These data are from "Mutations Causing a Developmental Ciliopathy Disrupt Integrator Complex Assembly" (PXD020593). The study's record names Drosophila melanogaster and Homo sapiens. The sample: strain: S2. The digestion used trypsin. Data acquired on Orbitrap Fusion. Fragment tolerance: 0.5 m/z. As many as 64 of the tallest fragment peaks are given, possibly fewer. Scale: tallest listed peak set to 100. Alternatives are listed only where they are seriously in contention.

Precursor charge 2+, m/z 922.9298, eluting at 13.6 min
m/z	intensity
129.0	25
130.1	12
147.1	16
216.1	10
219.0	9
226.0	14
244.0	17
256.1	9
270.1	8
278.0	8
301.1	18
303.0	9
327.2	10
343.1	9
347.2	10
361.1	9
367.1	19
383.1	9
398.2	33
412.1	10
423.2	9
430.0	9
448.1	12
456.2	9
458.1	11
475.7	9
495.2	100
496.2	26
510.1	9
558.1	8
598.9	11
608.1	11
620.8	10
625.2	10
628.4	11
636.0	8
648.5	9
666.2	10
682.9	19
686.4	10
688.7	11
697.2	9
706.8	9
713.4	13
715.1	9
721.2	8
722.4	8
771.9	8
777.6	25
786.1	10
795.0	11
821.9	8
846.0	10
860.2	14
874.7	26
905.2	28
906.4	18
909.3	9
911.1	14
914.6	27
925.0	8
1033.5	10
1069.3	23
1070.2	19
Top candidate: SSSVSSQISEDNEPPPGK
ID confidence: fairly high, 90%
Other candidates: -
Elemental formula: C75H121N21O33
Precursor error: +0.8 ppm
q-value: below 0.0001
Species: Drosophila melanogaster
Observed mass: 1843.845 Da
Identified fragments: 129.0 = y1-H2O, 147.1 = y1, 244.0 = b3-H2O, 301.1 = y3, 343.1 = b4-H2O, 361.1 = b4, 398.2 = y4, 448.1 = b5, 495.2 = y5, 496.2 = y5 M+1, 1069.3 = y10, 1070.2 = y10 M+1